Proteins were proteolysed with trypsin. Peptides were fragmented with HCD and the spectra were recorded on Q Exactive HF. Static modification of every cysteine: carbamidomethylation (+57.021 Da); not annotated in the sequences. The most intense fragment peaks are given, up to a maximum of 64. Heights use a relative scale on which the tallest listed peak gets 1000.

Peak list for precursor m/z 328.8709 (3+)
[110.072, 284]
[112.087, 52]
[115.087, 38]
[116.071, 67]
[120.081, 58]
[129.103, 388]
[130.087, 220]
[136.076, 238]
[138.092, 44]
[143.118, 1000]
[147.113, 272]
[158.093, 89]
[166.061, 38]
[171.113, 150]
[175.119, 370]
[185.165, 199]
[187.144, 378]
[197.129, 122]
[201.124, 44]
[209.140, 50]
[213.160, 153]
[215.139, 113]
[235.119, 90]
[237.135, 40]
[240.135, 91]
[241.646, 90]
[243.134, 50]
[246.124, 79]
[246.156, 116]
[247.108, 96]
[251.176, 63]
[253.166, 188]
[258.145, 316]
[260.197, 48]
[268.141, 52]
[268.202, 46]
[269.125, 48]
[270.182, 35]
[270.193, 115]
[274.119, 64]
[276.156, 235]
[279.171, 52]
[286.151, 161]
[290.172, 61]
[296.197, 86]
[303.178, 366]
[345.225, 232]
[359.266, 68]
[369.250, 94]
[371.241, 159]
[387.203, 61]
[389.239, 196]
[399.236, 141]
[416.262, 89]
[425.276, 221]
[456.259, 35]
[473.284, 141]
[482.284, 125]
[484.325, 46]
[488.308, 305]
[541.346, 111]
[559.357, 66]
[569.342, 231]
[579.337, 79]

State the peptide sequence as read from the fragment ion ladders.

The neutral mass calculated from the precursor m/z 328.8709 and charge 3+ is 983.591 Da.

For the y series, read from the C-terminus and start from water plus a proton (19.018):
y1 175.119: +156.101 = R
y2 303.178: +128.059 = Q
y3 416.262: +113.084 = L/I
y4 473.284: +57.022 = G
Last y ion to MH+: 511.31 = a gap that this step does not resolve

b series, N-terminal residue first, counted from a proton (1.007):
b2 270.193: +269.186 = a mass that would fit L/I + R
b3 399.236: +129.043 = E
b5 569.342: +170.106 = a mass that would fit A + V, or G + L/I
Interval from the last b ion to the full peptide (MH+ less H2O): 397.25 = a gap that this step does not resolve

Across the two ladders, b 399.236 to the complement of y 473.284: 113.09 = L/I

Combined: [269.186 Da]ELGLQR. These steps give only the mass of each gap. Any L could be I.

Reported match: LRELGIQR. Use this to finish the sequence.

Gap 269.186 -> LR (269.185)
The peptide's calculated mass is 983.588 Da.

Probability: 0.99
Fragment ions:
175.119	y1+
303.178	y2+
569.342	b5+
253.166	b2-NH3+
286.151	y2-NH3+
371.241	a3+
473.284	y4+
399.236	b3+
270.193	b2+
541.346	a5+
416.262	y3+
158.093	y1-NH3+
112.087	imm. R-NH3
456.259	y4-NH3+